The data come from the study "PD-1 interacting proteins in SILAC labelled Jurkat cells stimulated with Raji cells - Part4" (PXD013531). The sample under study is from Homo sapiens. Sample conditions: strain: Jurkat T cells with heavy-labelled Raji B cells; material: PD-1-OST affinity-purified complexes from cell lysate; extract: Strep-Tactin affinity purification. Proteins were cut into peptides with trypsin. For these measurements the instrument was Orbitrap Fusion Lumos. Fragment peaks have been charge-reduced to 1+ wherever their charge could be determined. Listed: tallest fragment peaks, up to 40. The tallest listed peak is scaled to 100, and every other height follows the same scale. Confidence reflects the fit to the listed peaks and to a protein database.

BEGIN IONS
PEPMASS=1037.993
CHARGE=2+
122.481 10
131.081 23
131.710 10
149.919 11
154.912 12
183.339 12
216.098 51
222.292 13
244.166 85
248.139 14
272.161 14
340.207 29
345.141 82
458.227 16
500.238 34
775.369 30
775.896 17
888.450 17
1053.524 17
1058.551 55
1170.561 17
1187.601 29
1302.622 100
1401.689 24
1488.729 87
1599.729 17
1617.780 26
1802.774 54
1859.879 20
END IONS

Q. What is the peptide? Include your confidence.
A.
#1 SQELESVDEGLLQFC[Carbamidomethyl]ANK[Label:13C(6)15N(2)] (0.99)

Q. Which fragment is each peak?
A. 1302.622 y(11), 1488.729 y(13), 345.141 b(3), 1058.551 y(9), 216.098 b(2), 500.238 y(4), 775.369 y(6), 340.207 y(3), 1187.601 y(10), 1617.780 y(14), 1401.689 y(12), 1859.879 y(16), 1170.561 y(10)-NH3, 888.450 y(7), 458.227 b(4)

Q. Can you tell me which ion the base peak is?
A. m/z 1302.622: y(11), the last 11 residues (DEGLLQFCANK), charge 1+.

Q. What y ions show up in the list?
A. y3, y4, y6, y7, y9, y10, y11, y12, y13, y14 and y16.